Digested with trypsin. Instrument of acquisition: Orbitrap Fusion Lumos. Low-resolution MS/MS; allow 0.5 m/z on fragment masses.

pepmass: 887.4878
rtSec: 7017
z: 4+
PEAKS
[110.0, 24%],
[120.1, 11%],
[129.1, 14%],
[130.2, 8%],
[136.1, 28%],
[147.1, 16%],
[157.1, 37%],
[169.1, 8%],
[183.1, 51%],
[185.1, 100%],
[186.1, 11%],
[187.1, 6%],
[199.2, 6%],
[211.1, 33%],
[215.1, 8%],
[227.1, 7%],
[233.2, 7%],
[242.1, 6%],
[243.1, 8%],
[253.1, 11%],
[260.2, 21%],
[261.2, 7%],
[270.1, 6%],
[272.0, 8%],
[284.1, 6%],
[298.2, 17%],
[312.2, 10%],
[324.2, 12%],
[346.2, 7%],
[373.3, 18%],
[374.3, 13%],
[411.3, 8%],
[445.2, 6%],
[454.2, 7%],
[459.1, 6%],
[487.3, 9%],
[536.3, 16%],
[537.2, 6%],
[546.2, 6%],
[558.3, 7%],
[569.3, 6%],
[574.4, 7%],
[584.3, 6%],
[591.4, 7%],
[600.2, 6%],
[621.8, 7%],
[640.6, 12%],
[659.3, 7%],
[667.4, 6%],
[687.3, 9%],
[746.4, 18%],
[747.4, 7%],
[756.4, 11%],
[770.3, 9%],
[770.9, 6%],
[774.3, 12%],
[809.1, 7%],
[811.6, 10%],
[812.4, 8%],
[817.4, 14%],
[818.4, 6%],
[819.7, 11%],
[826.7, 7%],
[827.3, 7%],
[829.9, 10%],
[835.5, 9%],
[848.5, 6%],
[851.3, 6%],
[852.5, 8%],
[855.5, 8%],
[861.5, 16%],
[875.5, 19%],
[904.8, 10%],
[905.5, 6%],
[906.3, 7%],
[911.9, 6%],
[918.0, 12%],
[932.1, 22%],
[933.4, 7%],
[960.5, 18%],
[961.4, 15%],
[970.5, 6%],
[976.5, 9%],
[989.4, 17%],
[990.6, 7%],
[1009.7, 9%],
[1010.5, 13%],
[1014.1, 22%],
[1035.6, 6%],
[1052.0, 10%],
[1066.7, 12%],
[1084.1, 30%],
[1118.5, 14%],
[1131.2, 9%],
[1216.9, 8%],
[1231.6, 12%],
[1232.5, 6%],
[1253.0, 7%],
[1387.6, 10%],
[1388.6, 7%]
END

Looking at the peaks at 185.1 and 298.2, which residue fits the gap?
Between the peaks lies a gap of 113.1, matching leucine or isoleucine (L/I), for which the residue mass is 113.1.

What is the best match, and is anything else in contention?
IALPILEEIRDNTGLTC(cam)HLGVLEGDAPIYLLK, 0.99

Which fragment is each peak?
110.0 imm(H)
129.1 y1-H2O
136.1 imm(Y)
147.1 y1
157.1 a2
185.1 b2
242.1 y2-H2O
243.1 y2-NH3
260.2 y2
270.1 a3
298.2 b3
373.3 y3
536.3 y4
537.2 y4 isotope
746.4 y6
747.4 y6 isotope
817.4 y7
818.4 y7 isotope
819.7 y15++
861.5 b8-H2O
875.5 b16++
989.4 y9
990.6 y9 isotope
1014.1 y27+++
1084.1 y29+++
1118.5 y10
1231.6 y11
1232.5 y11 isotope
1387.6 y13
1388.6 y13 isotope

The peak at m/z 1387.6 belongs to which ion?
Peak m/z 1387.6 -> y13: the last 13 residues (GVLEGDAPIYLLK), charge 1+.

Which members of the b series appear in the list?
b2, b3 and b16.

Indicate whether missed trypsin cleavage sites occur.
The enzyme failed to cut after R10, giving a count of 1.

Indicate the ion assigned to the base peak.
m/z 185.1 is identified as b2, representing the first 2 residues (IA), charge 1+.